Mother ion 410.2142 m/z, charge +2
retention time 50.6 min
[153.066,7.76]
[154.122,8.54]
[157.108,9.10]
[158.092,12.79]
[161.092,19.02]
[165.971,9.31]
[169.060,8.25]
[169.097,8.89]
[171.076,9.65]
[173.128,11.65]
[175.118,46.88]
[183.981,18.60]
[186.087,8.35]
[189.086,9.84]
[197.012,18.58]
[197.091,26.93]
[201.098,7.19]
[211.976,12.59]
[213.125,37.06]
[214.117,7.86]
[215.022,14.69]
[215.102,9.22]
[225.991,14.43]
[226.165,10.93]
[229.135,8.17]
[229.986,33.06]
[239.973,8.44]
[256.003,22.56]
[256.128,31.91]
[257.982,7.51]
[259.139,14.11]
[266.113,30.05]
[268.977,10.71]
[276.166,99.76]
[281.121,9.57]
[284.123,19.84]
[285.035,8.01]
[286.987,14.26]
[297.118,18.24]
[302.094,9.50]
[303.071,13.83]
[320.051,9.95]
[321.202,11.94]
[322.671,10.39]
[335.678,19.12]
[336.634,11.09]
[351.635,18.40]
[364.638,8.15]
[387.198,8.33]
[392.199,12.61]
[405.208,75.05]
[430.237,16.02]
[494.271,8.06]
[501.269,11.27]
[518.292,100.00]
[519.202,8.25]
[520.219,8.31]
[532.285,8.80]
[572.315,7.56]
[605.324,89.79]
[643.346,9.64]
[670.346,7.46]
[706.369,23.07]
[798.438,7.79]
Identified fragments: 175.118 is y1 +R, 276.166 is y2 +T, 405.208 is y3 +E, 518.292 is y4 +L, 605.324 is y5 +S, 706.369 is y6 +T, 215.102 is b2 +[+42.0106]-AT, 157.108 is y1-H2O, 158.092 is y1-NH3, 259.139 is y2-NH3, 387.198 is y3-H2O, 501.269 is y4-NH3, 197.091 is b2-H2O, 284.123 is b3-H2O, 161.092 is internal TS-CO, 171.076 is internal TS-H2O, 189.086 is internal TS
Top candidate: [+42.0106]-ATSLETR (0.99)
PTMs: acetylation on the N-terminus; Calculated mass: 818.4134 Da; Bond coverage: 6 of 6; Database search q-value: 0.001; Order not shown by the fragments: none

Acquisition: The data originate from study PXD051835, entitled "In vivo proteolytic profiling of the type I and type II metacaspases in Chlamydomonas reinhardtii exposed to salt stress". The sample under study is from Chlamydomonas reinhardtii. Recorded for this sample: material: cells; extract: N-terminal peptides enriched by strong cation exchange; mix: wild type (light label) and metacaspase mutant (heavy label). Digestion protease: trypsin. Spectra were acquired by HCD fragmentation; the instrument was Q Exactive HF.